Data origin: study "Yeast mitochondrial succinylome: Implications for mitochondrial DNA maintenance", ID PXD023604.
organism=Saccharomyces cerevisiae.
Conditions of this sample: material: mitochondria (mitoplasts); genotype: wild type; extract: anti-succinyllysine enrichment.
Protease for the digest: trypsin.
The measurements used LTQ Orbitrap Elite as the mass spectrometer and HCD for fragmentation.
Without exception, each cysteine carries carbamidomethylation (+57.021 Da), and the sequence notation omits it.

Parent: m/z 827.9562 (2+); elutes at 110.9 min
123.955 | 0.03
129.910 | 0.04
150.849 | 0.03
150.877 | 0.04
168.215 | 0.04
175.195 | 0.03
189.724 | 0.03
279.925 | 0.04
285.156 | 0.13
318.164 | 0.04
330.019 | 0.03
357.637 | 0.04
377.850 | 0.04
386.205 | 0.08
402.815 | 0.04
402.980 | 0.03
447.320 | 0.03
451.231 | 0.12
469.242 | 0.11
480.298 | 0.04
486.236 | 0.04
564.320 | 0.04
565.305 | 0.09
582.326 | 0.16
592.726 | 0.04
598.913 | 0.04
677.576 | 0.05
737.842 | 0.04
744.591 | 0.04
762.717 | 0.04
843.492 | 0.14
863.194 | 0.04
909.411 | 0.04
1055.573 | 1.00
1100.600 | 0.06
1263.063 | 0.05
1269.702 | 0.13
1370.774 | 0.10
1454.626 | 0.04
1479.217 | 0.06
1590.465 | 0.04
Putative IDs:
1. NGLTTIPDPAVQSITK (highly likely, 85%)
Calculated mass: 1653.8938 Da
Precursor mass error: +2.5 ppm
Intensity explained: 53%
Source protein: Isocitrate dehydrogenase [NAD] subunit 2, mitochondrial (IDH2, P28241)
Residues: 79-94
Species: Saccharomyces cerevisiae
Specificity: one end was not made by the enzyme
Peak annotations: 285.156: b3; 386.205: b4; 469.242: b5-H2O; 582.326: b6-H2O; 843.492: y8; 1055.573: y10; 1269.702: y12